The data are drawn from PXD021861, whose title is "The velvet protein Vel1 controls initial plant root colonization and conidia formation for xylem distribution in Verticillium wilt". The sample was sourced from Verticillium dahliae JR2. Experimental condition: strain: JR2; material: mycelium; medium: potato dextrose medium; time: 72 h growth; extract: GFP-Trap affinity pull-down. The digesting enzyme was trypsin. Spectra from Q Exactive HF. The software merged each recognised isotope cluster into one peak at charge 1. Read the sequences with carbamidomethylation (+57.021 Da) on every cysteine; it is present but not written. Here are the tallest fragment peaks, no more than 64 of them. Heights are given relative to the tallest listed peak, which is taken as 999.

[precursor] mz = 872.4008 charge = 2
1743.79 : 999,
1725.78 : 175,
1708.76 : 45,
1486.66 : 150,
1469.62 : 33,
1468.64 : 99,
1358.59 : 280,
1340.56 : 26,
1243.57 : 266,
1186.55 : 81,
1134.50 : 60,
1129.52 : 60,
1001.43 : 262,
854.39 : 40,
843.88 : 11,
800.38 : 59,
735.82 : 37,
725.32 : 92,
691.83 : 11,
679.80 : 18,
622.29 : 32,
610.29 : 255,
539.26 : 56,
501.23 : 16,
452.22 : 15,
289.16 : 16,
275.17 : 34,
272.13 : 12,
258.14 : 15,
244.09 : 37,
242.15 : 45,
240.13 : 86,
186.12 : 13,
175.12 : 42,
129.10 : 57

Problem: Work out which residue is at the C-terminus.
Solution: R, that is, arginine.

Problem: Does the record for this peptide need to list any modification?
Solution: No, none.

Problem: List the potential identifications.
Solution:
1. GSLQDGGKEFDASYNR	firm

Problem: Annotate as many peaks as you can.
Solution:
175.12 → y1
289.16 → y2
452.22 → y3
539.26 → y4
610.29 → y5
725.32 → y6
1001.43 → y8
1129.52 → y9
1186.55 → y10
1243.57 → y11
622.29 → y11^2
1358.59 → y12
679.80 → y12^2
1486.66 → y13
800.38 → y14^2
843.88 → y15^2
258.14 → b3
501.23 → b5
1134.50 → b11
272.13 → y2-NH3
1468.64 → y13-H2O
1469.62 → y13-NH3
240.13 → b3-H2O
854.39 → b9-H2O
1743.79 → precursor
186.12 → internal GK
242.15 → internal LQ
244.09 → internal QD

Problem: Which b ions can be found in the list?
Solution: b3, b5 and b11.